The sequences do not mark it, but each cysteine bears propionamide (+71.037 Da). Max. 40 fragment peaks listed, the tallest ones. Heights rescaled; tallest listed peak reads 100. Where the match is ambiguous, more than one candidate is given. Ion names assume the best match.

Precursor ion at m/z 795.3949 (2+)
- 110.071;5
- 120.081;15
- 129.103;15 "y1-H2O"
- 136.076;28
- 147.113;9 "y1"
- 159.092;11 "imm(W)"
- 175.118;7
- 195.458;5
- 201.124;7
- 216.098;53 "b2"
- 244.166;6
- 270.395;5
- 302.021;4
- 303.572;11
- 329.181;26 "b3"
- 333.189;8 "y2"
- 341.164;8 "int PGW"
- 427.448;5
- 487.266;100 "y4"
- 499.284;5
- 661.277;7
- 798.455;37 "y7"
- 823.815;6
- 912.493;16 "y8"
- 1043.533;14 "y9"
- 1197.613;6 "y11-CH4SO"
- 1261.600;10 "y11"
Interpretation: TNLAM[Oxidation]MNPTLPGWK
ID confidence: 0.98
Modified residues: oxidation on M5; Elemental formula: C70H112N18O20S2; Monoisotopic mass: 1588.7742 Da; Precursor mass error: +0.7 ppm; Explained intensity: 73%; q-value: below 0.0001; Organism: Bos taurus; Measured neutral mass: 1588.775 Da; Order not shown by the fragments: T1-N2, A4-M5, P8-L10, P11-G12

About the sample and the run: The material is from Bos taurus. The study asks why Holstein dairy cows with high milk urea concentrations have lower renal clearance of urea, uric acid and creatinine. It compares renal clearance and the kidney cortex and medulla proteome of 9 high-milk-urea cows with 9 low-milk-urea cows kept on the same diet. Proteolysis was carried out with trypsin. Recorded on Q Exactive HF.